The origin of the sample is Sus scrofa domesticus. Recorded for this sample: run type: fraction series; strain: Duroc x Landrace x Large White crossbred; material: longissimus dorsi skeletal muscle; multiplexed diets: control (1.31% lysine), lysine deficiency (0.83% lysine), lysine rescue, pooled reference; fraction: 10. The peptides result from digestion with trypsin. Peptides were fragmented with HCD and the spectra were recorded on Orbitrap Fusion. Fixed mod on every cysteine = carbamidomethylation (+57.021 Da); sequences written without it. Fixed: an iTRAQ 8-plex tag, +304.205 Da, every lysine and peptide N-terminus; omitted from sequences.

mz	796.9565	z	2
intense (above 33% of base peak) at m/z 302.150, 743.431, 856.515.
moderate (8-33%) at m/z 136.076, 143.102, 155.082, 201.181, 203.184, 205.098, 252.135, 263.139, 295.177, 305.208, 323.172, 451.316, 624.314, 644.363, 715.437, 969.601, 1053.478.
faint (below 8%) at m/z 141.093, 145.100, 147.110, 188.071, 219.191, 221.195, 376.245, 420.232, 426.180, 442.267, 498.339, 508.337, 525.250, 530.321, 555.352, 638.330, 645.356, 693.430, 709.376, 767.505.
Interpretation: PQNVILPGPAPW
Est. probability: 99%
Other possibilities: n/a
Error: -2.8 ppm
Order not fixed by the main ion series: P1-Q2, P7-A10
Assignments: 155.082 (int(PG)), 205.098 (y1), 252.135 (int(PGP)), 302.150 (y2), 323.172 (int(PGPA)), 530.321 (b2), 624.314 (y6), 644.363 (b3), 715.437 (a4), 743.431 (b4), 856.515 (b5), 969.601 (b6)